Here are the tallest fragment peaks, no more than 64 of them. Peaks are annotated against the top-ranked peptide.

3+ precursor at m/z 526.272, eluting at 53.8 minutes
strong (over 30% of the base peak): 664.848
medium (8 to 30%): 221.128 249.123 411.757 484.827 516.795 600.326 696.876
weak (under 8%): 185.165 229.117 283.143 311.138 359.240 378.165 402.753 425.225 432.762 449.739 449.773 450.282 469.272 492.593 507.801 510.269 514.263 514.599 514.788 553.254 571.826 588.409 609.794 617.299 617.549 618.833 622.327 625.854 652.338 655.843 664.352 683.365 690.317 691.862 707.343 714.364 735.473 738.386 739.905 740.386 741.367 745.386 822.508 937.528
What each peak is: y3 = 359.240 | y9^2+ = 514.788 | y10^2+ = 571.826 | y11^2+ = 600.326 | y12^2+ = 664.848 | y13^2+ = 738.386 | y13^3+ = 492.593 | b2 = 249.123 | b3 = 378.165 | b10^2+ = 553.254 | b11^2+ = 609.794 | y12-H2O^2+ = 655.843 | a2 = 221.128 | int GNRP = 425.225
Proposed peptides:
- TFEGNRPSN(+0.98)TLLAR, low, 55%
- TFEGN(+0.98)RPSNTLLAR, very low, 35%

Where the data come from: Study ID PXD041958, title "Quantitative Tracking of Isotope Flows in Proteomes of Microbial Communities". Recorded for this sample: organism: acid mine drainage microbial community; material: biofilm; time: time point 0; setting: laboratory bioreactor, 40 °C, aerobic. Protease used: trypsin. How were the spectra acquired? On LTQ Orbitrap Velos, using CID.